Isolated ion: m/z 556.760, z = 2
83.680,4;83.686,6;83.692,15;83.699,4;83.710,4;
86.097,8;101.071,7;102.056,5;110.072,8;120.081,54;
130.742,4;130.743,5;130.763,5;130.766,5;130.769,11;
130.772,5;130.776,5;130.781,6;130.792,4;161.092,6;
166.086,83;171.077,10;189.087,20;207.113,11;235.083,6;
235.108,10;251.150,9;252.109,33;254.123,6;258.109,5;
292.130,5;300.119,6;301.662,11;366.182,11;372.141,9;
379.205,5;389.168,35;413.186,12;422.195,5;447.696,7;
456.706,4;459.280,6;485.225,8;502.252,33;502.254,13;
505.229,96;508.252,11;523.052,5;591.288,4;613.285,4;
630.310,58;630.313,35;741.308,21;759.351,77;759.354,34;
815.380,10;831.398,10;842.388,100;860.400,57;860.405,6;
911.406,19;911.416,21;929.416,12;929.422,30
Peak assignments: 166.086 [y1+], 252.109 [b2+], 389.168 [b3+], 502.252 [b4+], 630.310 [b5+], 759.354 [b6+], 860.400 [b7+], 235.108 [y2-H2O+], 235.083 [b2-NH3+], 372.141 [b3-NH3+], 485.225 [b4-NH3+], 613.285 [b5-NH3+], 842.388 [b7-H2O+], 422.195 [b7-NH3++], 929.422 [b8-H2O+], 161.092 [int TS-CO], 171.077 [int TS-H2O], 189.087 [int TS], 251.150 [int HL], 258.109 [int QE], 379.205 [int HLQ], 508.252 [int HLQE], 86.097 [imm(L/I)], 101.071 [imm(Q)], 102.056 [imm(E)], 110.072 [imm(H)], 120.081 [imm(F)]
Suggested sequence: NHHLQETSF, 99%
Molecular formula: C48H69N15O16
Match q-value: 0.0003
Observed mass: 1111.505 Da
Stretches of unproven order: N1-H2

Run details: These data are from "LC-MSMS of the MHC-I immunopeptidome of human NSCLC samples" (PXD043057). Taxon: Homo sapiens. Protease digestion: not performed. For these measurements the instrument was orbitrap.